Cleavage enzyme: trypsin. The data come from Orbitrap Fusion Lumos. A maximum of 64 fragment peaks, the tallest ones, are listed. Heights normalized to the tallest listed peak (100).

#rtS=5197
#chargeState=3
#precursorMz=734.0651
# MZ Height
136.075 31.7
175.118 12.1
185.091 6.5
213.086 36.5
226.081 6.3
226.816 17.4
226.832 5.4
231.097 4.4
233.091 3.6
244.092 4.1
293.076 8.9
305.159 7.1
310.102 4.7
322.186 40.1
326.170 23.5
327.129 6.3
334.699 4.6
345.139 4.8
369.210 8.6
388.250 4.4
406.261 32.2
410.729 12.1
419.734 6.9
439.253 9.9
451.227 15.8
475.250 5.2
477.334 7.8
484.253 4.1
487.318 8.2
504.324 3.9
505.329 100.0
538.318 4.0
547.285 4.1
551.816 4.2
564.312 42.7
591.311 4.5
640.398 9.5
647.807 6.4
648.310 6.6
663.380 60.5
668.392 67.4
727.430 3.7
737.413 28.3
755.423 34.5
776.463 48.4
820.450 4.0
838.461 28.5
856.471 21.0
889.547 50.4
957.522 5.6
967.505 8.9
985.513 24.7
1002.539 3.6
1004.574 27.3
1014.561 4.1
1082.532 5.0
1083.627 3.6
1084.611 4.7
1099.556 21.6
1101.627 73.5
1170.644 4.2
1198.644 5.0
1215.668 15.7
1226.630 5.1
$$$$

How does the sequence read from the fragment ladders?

The precursor ion (m/z 734.0651, charge 3+) has a neutral mass of 2199.173 Da.

Stepping through the y ions from the C-terminus, beginning from water plus a proton (19.018):
y1 175.118: +156.100 = R
y2 322.186: +147.068 = F
y3 451.227: +129.041 = E
y4 564.312: +113.085 = L/I
y5 663.380: +99.068 = V
y6 776.463: +113.083 = L/I
y7 889.547: +113.084 = L/I
y8 1004.574: +115.027 = D
y9 1101.627: +97.053 = P
y10 1215.668: +114.041 = N
Subtract the last y ion from the whole peptide (MH+): 984.51 = a stretch of undetermined residues

b series, reading in from the N-terminus, initial value a proton (1.007):
b1 406.261: +405.254 = T with the terminal +304.21
b2 505.329: +99.068 = V
b3 668.392: +163.063 = Y
b4 755.423: +87.031 = S
b5 856.471: +101.048 = T
b6 985.513: +129.042 = E
b7 1099.556: +114.043 = N

The assignment is (+304.21)-TVYSTENPDLLVLEFR, and calculation gives its mass as 2199.175 Da. Note that the steps do not separate L from I.

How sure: 99%
Fragment annotation:
- 136.08: Imm-Y
- 175.12: y1
- 185.09: internal-PD-28
- 213.09: internal-PD
- 226.08: internal-EN-18
- 231.10: internal-TE
- 244.09: internal-EN
- 305.16: y2-17
- 322.19: y2
- 326.17: internal-PDL
- 327.13: internal-NPD
- 345.14: internal-TEN
- 406.26: b1
- 439.25: internal-PDLL
- 451.23: y3
- 477.33: a2
- 487.32: b2-18
- 505.33: b2
- 538.32: internal-PDLLV
- 547.29: y4-17
- 564.31: y4
- 640.40: a3
- 663.38: y5
- 668.39: b3
- 727.43: a4
- 737.41: b4-18
- 755.42: b4
- 776.46: y6
- 838.46: b5-18
- 856.47: b5
- 889.55: y7
- 957.52: a6
- 967.51: b6-18
- 985.51: b6
- 1004.57: y8
- 1082.53: b7-17
- 1099.56: b7
- 1101.63: y9
- 1198.64: y10-17
- 1215.67: y10